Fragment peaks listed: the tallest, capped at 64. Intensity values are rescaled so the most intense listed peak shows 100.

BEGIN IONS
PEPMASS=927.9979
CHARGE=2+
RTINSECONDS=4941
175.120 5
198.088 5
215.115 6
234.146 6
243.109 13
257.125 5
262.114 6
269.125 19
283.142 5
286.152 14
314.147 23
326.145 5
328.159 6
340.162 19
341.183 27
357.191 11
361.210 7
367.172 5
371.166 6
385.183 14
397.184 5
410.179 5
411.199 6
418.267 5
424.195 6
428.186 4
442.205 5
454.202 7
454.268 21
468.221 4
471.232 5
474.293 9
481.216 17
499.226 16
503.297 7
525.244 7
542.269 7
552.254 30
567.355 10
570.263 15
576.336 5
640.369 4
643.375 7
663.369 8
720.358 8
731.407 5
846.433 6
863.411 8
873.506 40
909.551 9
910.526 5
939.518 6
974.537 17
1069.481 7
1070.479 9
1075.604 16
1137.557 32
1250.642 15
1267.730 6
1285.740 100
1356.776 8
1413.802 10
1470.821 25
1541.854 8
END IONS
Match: GGGAAAGGAPLTTPLSSAALSK (very high)
Mods: none
Error: -1.9 ppm
Explained intensity: 58%
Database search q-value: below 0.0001
Protein match: RRM domain-containing protein (100127018, A0A8R2HPR6)
Position in protein: 357-378
Species: Bombyx mori
Observed mass: 1853.981 Da
Annotation: 1285.740 is y13; 873.506 is y9; 552.254 is b9-18; 1470.821 is y16; 314.147 is b5; 481.216 is b8-18; 1075.604 is y11; 499.226 is b8; 570.263 is b9; 385.183 is b6; 286.152 is a5; 243.109 is b4; 357.191 is a6; 1413.802 is y15; 1356.776 is y14; 663.369 is y7; 1541.854 is y17; 542.269 is a9; 643.375 is y13(2+); 215.115 is a4; 1267.730 is y13-18; 424.195 is b7-18; 234.146 is y2; 257.125 is int(GGAA); 367.172 is b6-18; 576.336 is y6; 442.205 is b7; 283.142 is int(GGAP); 471.232 is a8; 418.267 is y4
Probably co-isolated: FSEDKIYQDLDLTNR, 2+, precursor 928.96. Ions: 175.120 is y1; 503.297 is y4; 720.358 is b6; 731.407 is y6; 846.433 is y7; 1137.557 is y9; 1250.642 is y10

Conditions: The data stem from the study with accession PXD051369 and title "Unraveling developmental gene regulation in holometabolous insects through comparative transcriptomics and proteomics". The sample under study is from Bombyx mori. Sample conditions: material: whole animal; time: pupa, day 3 post-pupation; stage: pupa. Protein cleavage by trypsin. For these measurements the instrument was Orbitrap Exploris 480 and fragmentation was done by HCD.